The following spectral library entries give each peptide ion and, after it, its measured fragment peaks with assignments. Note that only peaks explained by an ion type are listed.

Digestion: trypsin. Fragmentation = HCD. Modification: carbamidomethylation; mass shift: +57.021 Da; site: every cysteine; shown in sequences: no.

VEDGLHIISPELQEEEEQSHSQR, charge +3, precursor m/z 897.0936
<peaks>
(185.09 257) = internal SP
(197.10 136) = internal SH-CO
(199.11 248) = internal PE-CO
(201.12 370) = a2
(216.10 205) = internal QS
(223.16 673) = internal LH-CO
(225.10 543) = internal SH
(227.10 681) = internal PE
(229.12 272) = b2
(231.10 132) = internal EE-CO
(240.10 213) = internal QE-H2O
(241.08 647) = internal EE-H2O
(242.15 152) = internal LQ
(251.15 464) = internal LH
(258.11 244) = internal QE
(259.09 264) = internal EE
(286.15 133) = y2-NH3
(303.18 208) = y2
(308.17 375) = internal GLH
(314.13 351) = internal SPE
(340.19 198) = internal PEL
(364.23 169) = internal LHI
(373.18 114) = y3-NH3
(390.21 751) = y3
(421.26 123) = internal GLHI
(423.20 343) = internal DGLH
(510.24 117) = y4-NH3
(527.27 473) = y4
(614.30 429) = y5
(623.31 629) = a6
(651.31 999) = b6
(742.36 372) = y6
(764.39 562) = b7
(871.40 382) = y7
(877.48 304) = b8
(946.50 198) = b9-H2O
(964.50 320) = b9
(1000.45 376) = y8
(1111.48 118) = y9-H2O
(1129.49 284) = y9
(1190.61 181) = b11
(1240.51 124) = y10-H2O
(1258.52 321) = y10
(1369.56 168) = y11-NH3
</peaks>
Confidence in the match: 99%

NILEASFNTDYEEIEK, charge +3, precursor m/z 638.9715
<peaks>
(136.08 390) = immonium Y
(147.11 180) = y1
(200.14 999) = a2
(228.13 258) = b2
(258.14 211) = y2-H2O
(276.15 110) = y2
(314.17 46) = internal LEA
(341.22 73) = b3
(389.24 76) = y3
(422.15 92) = internal YEE
(470.26 57) = b4
(500.28 43) = y4-H2O
(518.28 97) = y4
(647.33 84) = y5
(810.39 96) = y6
(925.42 46) = y7
(1122.48 42) = y9-H2O
</peaks>
Confidence in the match: 99%